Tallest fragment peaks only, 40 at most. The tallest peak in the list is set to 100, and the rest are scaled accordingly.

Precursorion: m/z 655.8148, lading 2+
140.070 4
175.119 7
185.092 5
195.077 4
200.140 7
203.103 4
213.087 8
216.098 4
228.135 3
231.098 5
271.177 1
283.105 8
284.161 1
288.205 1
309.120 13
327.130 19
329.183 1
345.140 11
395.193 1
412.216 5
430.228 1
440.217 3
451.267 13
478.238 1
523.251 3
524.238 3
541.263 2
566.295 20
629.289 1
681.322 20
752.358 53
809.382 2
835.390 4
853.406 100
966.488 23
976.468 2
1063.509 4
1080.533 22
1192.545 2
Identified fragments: 175.119 = y1, 200.140 = int(NL-CO), 203.103 = a2, 213.087 = b2-H2O, 216.098 = int(TN), 228.135 = int(NL), 231.098 = b2, 271.177 = y2-NH3, 288.205 = y2, 327.130 = b3-H2O, 329.183 = int(TNL), 345.140 = b3, 430.228 = int(TNLT), 440.217 = b4-H2O, 451.267 = y3, 541.263 = b5-H2O, 566.295 = y4, 681.322 = y5, 752.358 = y6, 835.390 = y7-H2O, 853.406 = y7, 966.488 = y8, 1063.509 = y9-NH3, 1080.533 = y9
Assignment: ETNLTADDYIR
Chance of being right: 0.99
Modified residues: none
Elemental formula: C55H87N15O22
Error: +0.0 ppm
Bond coverage: 9 of 10
Source protein: DALR anticodon-binding domain-containing protein 3 (LOC113499931, A0A7E5W758)
Position in protein: 201-211
Protein's organism: Trichoplusia ni
Measured neutral mass: 1309.615 Da
Order taken from the database: E1-T2

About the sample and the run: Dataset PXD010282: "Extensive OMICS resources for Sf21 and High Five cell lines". Species in the dataset: Spodoptera frugiperda and Trichoplusia ni. The proteins underwent trypsin digestion. These are deconvoluted peaks, so an ion of higher charge, the precursor included, can appear at its 1+ m/z.